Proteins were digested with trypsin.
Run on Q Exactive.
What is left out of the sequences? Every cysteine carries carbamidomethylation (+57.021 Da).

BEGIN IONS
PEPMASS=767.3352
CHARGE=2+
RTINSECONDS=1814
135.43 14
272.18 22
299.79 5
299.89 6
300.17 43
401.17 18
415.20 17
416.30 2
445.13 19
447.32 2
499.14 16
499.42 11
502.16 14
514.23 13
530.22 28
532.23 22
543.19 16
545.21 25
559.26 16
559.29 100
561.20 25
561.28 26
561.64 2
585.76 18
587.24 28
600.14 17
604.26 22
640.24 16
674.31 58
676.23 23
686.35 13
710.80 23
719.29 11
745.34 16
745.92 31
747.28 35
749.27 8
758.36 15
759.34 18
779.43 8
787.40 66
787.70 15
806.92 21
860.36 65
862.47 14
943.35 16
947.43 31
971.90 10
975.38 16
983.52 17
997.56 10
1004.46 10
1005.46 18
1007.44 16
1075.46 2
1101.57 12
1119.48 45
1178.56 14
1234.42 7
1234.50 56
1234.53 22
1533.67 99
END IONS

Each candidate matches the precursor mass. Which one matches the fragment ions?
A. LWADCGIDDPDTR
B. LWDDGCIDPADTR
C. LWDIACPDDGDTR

B, LWDDGCIDPADTR.

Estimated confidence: 0.99
Peak labels: 300.17 b2, 415.20 b3, 530.22 b4, 559.26 a5, 559.29 y5, 587.24 b5, 674.31 y6, 710.80 y12^2, 747.28 b6, 787.40 y7, 860.36 b7, 947.43 y8, 975.38 b8, 1004.46 y9, 1119.48 y10, 1234.50 y11, 1533.67 parent